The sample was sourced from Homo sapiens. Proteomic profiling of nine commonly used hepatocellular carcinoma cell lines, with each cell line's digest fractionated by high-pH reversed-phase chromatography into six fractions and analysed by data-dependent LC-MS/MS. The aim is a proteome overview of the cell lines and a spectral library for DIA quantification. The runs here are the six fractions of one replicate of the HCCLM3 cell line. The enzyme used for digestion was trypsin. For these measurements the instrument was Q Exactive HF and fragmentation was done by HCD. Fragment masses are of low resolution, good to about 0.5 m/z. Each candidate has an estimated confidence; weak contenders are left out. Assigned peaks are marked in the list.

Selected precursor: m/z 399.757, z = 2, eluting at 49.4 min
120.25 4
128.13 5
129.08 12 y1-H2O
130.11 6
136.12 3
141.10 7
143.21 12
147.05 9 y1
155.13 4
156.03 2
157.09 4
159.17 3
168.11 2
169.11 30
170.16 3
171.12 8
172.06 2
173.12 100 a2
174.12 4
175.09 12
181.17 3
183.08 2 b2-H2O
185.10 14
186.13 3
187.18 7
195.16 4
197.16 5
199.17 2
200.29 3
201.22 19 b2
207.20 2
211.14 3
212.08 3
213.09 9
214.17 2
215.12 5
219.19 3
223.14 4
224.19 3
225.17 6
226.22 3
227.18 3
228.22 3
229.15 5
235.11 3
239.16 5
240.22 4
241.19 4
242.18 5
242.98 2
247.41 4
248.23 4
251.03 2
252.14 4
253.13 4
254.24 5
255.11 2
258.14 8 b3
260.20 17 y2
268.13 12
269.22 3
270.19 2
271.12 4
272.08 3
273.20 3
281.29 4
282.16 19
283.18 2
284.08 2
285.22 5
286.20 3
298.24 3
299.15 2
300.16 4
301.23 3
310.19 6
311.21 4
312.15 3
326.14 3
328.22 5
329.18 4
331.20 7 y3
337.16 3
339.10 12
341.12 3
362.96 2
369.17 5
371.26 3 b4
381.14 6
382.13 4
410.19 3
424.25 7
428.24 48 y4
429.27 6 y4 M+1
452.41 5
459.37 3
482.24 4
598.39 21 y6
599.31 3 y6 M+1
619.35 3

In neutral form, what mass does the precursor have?
The calculation (m/z − 1.00728) × 2 returns 797.499 Da.

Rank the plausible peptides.
SLGLPALK
Assignment confidence: 0.95

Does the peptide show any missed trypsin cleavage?
There are none.

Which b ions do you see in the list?
b2, b3 and b4.

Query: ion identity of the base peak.
Assignment for m/z 173.12: a2, i.e. the first 2 residues (SL), charge 1+, minus CO.

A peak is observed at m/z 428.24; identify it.
The peak at m/z 428.24 comes from y4, that is, the last 4 residues (PALK), charge 1+.